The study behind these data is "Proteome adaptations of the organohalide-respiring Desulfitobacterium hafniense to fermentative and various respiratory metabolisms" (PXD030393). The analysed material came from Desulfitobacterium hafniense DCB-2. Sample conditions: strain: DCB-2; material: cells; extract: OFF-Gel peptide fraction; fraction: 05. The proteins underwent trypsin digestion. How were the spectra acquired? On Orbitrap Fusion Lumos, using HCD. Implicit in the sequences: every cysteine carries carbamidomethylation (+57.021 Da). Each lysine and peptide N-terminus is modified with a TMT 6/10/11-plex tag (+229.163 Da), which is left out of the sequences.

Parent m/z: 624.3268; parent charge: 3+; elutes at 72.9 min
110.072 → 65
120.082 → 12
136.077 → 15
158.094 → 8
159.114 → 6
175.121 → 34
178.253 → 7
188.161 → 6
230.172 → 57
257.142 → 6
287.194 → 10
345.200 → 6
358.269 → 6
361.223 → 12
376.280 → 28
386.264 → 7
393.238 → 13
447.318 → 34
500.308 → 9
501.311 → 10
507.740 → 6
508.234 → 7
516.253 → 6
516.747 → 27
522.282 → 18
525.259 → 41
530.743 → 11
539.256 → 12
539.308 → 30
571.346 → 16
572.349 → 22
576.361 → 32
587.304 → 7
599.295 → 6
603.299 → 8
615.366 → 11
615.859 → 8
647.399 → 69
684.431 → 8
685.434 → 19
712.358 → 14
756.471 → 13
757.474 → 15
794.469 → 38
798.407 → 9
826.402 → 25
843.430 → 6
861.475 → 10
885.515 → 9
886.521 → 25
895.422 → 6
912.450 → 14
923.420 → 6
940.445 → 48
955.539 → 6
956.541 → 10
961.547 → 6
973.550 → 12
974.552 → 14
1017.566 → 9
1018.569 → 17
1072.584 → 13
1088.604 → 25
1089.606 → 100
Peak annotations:
| m/z | ion |
|---|---|
| 376.280 | y1 +K |
| 447.318 | y2 +A |
| 576.361 | y3 +E |
| 647.399 | y4 +A |
| 794.469 | y5 +F |
| 393.238 | b1 +Y |
| 522.282 | b2 +E |
| 712.358 | b3 +W[Trp->Kynurenin] |
| 826.402 | b4 +N |
| 940.445 | b5 +N |
| 539.256 | b6++ +H |
| 358.269 | y1-H2O |
| 923.420 | b5-NH3 |
| 530.743 | b6-NH3++ |
| 798.407 | a4 |
| 912.450 | a5 |
| 110.072 | immonium H |
| 120.082 | immonium F |
| 136.077 | immonium Y |
| 230.172 | whole tag |
Top hit: YEW[Trp->Kynurenin]NNHFAEAK
Confidence: 0.90
Next best: none in contention
Protein match: Glycosyl transferase family 2 (Dhaf_4188, B8FTV3)
Location: 55-65
Protein's organism: Desulfitobacterium hafniense
Observed mass: 1869.959 Da